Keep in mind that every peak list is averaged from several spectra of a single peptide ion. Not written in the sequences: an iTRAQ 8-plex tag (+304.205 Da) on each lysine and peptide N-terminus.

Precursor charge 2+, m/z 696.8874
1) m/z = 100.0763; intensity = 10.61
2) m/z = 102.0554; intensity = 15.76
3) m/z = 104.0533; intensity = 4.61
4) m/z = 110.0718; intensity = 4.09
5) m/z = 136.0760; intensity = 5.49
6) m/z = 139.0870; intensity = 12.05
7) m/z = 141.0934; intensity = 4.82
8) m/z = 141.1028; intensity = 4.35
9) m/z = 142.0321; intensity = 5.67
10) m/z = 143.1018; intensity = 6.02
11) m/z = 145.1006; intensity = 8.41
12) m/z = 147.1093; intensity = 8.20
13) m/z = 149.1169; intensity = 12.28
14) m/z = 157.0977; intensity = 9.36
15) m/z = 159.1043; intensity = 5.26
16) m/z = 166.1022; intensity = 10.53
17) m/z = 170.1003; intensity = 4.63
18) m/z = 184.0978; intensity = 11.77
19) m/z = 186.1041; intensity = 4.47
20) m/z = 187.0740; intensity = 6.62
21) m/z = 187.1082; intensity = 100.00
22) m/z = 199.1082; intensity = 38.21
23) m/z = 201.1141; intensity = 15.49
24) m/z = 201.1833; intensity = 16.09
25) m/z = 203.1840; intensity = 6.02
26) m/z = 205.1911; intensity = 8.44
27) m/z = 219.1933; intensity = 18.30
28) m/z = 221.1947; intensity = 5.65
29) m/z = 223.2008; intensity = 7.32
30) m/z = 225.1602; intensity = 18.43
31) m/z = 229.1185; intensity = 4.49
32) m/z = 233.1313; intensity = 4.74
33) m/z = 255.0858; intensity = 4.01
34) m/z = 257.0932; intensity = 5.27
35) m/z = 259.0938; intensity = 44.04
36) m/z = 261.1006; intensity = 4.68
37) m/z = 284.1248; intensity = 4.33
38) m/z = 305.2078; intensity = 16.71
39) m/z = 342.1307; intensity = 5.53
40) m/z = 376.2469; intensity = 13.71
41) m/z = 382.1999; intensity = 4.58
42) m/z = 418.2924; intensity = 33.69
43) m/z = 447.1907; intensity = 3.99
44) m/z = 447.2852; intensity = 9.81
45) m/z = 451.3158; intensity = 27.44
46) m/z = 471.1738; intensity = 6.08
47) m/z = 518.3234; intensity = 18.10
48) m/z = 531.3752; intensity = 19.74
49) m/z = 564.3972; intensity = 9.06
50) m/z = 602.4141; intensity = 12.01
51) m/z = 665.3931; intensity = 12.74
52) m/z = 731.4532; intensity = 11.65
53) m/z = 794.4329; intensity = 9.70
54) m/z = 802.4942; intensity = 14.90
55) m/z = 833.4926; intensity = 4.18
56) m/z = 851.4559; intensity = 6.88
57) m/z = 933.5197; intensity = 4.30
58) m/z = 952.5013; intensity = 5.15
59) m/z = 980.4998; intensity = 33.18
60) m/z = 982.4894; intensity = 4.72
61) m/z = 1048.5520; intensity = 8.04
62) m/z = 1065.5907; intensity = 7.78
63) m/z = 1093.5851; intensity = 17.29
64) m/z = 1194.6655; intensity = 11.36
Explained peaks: y2 +PA = 187.11 | b1 +A = 376.25 | b2 +A = 447.29 | b3 +A = 518.32 | b4 +F = 665.39 | b5 +E = 794.43 | b6 +G = 851.46 | b7 +E = 980.50 | b8 +L = 1093.59 | a7 = 952.50 | a8 = 1065.59 | Imm-E = 102.06 | intact tag = 305.21
Leading candidate: AAAFEGELIPA
Posterior probability: 0.99
Modifications: only the fixed ones
Formula: C57[13C]7H101N14[15N]O19
Calculated monoisotopic mass: 1391.7603 Da
Intensity explained: 34%
Order not shown by the fragments: P10-A11

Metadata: Taxon: Escherichia coli. Fragmentation: HCD.